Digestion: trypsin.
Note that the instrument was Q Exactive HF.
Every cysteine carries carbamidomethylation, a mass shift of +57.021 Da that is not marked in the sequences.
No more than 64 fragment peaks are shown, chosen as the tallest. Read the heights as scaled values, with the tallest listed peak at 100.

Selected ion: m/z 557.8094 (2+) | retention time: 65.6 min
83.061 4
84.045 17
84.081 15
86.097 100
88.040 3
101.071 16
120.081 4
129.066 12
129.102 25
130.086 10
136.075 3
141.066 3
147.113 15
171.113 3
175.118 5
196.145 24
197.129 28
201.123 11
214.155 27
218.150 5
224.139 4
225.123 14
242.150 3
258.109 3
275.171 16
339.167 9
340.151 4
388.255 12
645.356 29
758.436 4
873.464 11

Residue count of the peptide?
Residue count: 11.

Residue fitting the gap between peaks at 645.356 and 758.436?
For a gap of 113.080, the match is leucine or isoleucine (L/I), with residue mass 113.084.

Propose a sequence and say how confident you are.
QLDLGAELGAK - firm

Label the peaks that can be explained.
y1 at 147.113 | y2 at 218.150 | y3 at 275.171 | y4 at 388.255 | y7 at 645.356 | y8 at 758.436 | y9 at 873.464 | b2 at 242.150 | y1-H2O at 129.102 | y1-NH3 at 130.086 | y2-NH3 at 201.123 | b2-H2O at 224.139 | b2-NH3 at 225.123 | b3-H2O at 339.167 | b3-NH3 at 340.151 | a1 at 101.071 | a2 at 214.155 | internal GA at 129.066 | internal LG at 171.113 | internal GAE at 258.109 | Imm-E-H2O at 84.045 | Imm-K-NH3 at 84.081 | Imm-L/I at 86.097 | Imm-D at 88.040

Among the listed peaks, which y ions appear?
y1, y2, y3, y4, y7, y8 and y9.

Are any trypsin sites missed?
No.